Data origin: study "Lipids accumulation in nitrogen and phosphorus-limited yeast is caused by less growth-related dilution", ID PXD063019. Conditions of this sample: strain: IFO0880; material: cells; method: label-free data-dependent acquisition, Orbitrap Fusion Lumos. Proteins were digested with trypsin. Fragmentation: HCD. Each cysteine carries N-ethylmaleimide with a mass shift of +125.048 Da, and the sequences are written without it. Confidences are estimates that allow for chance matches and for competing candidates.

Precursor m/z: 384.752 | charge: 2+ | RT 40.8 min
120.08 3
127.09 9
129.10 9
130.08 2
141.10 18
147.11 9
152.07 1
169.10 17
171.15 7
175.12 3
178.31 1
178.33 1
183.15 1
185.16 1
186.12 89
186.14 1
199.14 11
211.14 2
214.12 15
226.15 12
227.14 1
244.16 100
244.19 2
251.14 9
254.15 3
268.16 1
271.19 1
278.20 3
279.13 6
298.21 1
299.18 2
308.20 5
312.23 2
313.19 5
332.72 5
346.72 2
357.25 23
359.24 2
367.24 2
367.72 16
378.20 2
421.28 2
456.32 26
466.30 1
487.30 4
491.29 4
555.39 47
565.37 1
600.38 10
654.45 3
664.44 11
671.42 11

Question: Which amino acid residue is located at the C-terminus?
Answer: K (lysine).

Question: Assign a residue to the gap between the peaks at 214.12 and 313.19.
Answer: The gap is 99.07, which matches valine (V), residue mass 99.07.

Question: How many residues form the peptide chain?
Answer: Number of residues: 7.

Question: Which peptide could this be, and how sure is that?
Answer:
  NVVVLPK: 99%

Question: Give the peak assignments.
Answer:
147.11  y1
244.16  y2
357.25  y3
456.32  y4
555.39  y5
278.20  y5(2+)
654.45  y6
214.12  b2
313.19  b3
129.10  y1-18
130.08  y1-17
226.15  y2-18
227.14  y2-17
186.12  a2
171.15  internal VV-28
183.15  internal LP-28
199.14  internal VV
211.14  internal LP
298.21  internal VVV
312.23  internal VVL